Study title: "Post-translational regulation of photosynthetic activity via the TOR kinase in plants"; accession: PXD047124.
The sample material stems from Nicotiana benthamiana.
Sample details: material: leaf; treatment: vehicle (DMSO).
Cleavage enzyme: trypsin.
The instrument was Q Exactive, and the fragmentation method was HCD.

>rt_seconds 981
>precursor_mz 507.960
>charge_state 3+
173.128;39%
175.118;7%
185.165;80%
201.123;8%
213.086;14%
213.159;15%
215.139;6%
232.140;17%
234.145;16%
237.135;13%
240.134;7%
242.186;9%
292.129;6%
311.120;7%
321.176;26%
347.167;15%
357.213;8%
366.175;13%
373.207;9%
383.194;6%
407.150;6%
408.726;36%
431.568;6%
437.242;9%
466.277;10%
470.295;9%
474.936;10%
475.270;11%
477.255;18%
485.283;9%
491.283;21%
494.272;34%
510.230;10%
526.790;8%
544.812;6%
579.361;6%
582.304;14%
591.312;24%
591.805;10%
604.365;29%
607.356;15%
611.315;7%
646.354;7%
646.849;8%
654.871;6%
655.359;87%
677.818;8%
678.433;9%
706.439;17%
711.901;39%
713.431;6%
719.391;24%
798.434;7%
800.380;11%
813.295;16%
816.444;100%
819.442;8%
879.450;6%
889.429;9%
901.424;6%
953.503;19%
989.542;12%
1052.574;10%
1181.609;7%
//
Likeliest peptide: VLKQ(deam)VHPDIGISSK (0.99)
Formula: C68H116N18O21 | Matched intensity: 75% | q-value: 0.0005 | Observed mass: 1520.858 Da
Explained peaks:
y8+ 816.444
y12++ 655.359
a2+ 185.165
internal-IS-CO 173.128
y13++ 711.901
y8++ 408.726
internal-KQ(deam)VH 494.272
y6+ 604.365
y3+ 321.176
y11++ 591.312
y7+ 719.391
y5+ 491.283
y9+ 953.503
y9++ 477.255
y2+ 234.145
b2+ 213.159
y11-H2O++ 582.304
internal-PD 213.086
internal-VH 237.135
internal-Q(deam)VH 366.175
y13+++ isotope 475.270
y10+ 1052.574
y13+++ 474.936
y12+++ 437.242
b4+ 470.295
internal-LK 242.186
internal-KQ(deam)V 357.213
y12-NH3++ 646.849
y10++ 526.790
internal-IS 201.123
y12-H2O++ 646.354
y8-H2O+ 798.434
y11+ 1181.609
internal-PDIG 383.194
b10++ 544.812